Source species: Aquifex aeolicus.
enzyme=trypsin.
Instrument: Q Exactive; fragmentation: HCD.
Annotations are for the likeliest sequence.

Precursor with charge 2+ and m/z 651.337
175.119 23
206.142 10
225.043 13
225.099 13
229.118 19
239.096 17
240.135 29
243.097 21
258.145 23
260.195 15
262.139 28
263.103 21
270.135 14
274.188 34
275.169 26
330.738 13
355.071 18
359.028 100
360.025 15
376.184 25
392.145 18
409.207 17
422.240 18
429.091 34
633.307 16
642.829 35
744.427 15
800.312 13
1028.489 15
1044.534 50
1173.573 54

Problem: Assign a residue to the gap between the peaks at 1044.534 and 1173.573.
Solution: The gap amounts to 129.039; the matching residue is glutamate (E) at residue mass 129.043.

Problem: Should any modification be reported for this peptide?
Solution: Modifications to report: none.

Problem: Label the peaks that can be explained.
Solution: 1173.573 y10; 1044.534 y9; 642.829 parent-17(2+); 274.188 y2; 240.135 b2-18; 258.145 b2; 175.119 y1; 744.427 y6; 1028.489 b9

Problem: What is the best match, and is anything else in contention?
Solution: KEGNEVEIEVR (prob. 99%)

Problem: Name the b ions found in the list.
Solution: b2 and b9.

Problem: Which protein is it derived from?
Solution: Aminomethyltransferase (gcvT, O67441), residues 317 to 327.

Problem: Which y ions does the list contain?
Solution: y1, y2, y6, y9 and y10.